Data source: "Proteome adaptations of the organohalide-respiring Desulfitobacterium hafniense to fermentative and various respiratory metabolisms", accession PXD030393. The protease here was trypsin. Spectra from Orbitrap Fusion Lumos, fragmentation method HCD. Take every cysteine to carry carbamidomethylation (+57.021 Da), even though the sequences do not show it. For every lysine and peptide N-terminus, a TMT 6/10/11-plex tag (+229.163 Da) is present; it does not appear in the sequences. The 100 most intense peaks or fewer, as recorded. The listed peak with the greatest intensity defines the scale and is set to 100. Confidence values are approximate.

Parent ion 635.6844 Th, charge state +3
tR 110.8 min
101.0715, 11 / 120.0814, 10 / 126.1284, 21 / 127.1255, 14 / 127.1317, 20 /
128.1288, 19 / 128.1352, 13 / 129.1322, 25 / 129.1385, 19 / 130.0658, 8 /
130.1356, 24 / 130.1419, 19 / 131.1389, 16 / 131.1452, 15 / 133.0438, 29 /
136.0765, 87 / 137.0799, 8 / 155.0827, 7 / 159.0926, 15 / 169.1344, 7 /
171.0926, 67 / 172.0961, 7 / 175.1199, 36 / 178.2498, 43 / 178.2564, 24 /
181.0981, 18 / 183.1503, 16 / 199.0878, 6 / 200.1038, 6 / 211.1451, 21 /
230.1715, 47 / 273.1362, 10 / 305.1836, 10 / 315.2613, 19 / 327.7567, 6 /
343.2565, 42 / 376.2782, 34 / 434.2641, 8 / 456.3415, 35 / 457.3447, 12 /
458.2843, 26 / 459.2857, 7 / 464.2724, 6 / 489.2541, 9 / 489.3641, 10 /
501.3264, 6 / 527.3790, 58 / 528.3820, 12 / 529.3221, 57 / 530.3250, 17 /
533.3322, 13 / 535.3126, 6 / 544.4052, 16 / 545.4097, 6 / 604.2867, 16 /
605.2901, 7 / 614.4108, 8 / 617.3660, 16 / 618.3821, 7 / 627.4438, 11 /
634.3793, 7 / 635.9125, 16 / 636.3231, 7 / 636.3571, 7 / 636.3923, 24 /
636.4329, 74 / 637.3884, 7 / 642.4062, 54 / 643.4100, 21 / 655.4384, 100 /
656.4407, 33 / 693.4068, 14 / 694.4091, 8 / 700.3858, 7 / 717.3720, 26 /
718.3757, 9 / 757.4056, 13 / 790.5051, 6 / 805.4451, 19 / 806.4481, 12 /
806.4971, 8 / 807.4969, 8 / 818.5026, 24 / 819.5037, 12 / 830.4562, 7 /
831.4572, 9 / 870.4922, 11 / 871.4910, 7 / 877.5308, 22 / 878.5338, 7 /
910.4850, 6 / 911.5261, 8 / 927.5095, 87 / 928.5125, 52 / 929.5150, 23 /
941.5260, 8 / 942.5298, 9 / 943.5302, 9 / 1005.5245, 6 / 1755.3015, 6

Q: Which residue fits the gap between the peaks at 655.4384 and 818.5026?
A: The match is tyrosine (Y): gap 163.0642, residue mass 163.0633.

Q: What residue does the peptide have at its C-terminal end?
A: Arginine, symbol R.

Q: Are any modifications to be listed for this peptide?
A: None to report.

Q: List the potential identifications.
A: IIAQYCPLINWER
Conf.: 99%

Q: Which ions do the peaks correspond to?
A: 101.0715: immonium Q; 126.1284: reporter; 127.1255: reporter; 127.1317: reporter; 128.1288: reporter; 128.1352: reporter; 129.1322: reporter; 129.1385: reporter; 130.1356: reporter; 130.1419: reporter; 131.1389: reporter; 131.1452: reporter; 133.0438: immonium C(cam); 136.0765: immonium Y; 137.0799: immonium Y 13C; 159.0926: immonium W; 175.1199: y1; 230.1715: tag ion; 315.2613: a1; 343.2565: b1; 456.3415: b2; 457.3447: b2 13C; 527.3790: b3; 528.3820: b3 13C; 604.2867: y4; 605.2901: y4 13C; 627.4438: a4; 655.4384: b4; 656.4407: b4 13C; 717.3720: y5; 718.3757: y5 13C; 790.5051: a5; 818.5026: b5; 819.5037: b5 13C; 830.4562: y6; 910.4850: y7-NH3; 927.5095: y7; 928.5125: y7 13C; 929.5150: y7 13C2

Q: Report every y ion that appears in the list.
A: y1, y4, y5, y6 and y7.

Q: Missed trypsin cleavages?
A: Missed cleavages: none.

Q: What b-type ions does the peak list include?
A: b1, b2, b3, b4 and b5.